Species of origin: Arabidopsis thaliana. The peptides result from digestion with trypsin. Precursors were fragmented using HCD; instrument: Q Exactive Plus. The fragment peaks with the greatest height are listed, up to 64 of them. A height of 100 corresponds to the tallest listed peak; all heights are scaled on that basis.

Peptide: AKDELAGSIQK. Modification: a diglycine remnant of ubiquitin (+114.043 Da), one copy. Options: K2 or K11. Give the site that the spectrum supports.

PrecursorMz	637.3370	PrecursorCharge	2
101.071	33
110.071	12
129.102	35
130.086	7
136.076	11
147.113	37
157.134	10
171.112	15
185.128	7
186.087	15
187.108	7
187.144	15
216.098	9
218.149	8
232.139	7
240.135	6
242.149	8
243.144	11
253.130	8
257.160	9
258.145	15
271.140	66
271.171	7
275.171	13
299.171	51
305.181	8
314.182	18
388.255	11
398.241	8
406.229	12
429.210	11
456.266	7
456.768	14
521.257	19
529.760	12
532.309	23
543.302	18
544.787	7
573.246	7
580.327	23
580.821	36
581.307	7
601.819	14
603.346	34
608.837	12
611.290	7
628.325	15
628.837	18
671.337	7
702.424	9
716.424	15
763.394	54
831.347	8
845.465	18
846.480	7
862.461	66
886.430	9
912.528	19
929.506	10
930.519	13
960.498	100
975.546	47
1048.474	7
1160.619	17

Ion evidence (y1 at 147.113, y6 at 603.346 and y9 at 960.498) fits K2, not K11. The modification is located at K2, i.e. AK(gg)DELAGSIQK.

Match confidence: 90%
Fragment ions:
Q immonium: 101.071
y1-18: 129.102
y1-17: 130.086
y1: 147.113
int. AGS: 216.098
int. LAG: 242.149
y2-18: 257.160
y2-17: 258.145
y2: 275.171
b2: 314.182
y3: 388.255
b3: 429.210
y5: 532.309
y10(2+): 601.819
y6: 603.346
b5: 671.337
y7: 716.424
y8: 845.465
b8: 886.430
y9: 960.498